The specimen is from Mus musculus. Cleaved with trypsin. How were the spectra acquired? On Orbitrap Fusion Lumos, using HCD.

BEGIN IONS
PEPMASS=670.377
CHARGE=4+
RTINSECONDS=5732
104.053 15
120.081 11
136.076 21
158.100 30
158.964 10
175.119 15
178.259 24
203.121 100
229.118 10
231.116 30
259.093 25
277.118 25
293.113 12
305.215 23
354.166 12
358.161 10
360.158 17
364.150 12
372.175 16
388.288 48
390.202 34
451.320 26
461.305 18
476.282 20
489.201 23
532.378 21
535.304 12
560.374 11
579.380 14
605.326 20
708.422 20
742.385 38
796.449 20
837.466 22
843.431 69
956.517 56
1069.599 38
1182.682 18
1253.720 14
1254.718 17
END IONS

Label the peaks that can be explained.
immonium M 104.053; immonium Y 136.076; y1 175.119; a2 203.121; internal-VE 229.118; b2 231.116; internal-EE 259.093; internal-YE 293.113; cleaved tag 305.215; internal-EEI-H2O 354.166; internal-VEE 358.161; b3 360.158; internal-YEA 364.150; internal-EEI 372.175; y4 476.282; b4 489.201; internal-VK(+304.21) 532.378; y9++ 535.304; y5 605.326; y6 742.385; internal-K(+304.21)YEA 796.449; y7 843.431; y8 956.517; y9 1069.599; y10 1182.682; y11 1253.720; y11 isotope 1254.718

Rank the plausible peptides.
MVEEIVK(+304.21)YEALLLTHETSIR (confidence 99%)

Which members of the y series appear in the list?
y1, y4, y5, y6, y7, y8, y9, y10 and y11.

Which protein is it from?
Fibrinogen gamma chain (Fgg, Q8VCM7), residues 114 to 133.

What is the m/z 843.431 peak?
m/z 843.431 is identified as y7, representing the last 7 residues (THETSIR), charge 1+.

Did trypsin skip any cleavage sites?
Missed after K7; count 1.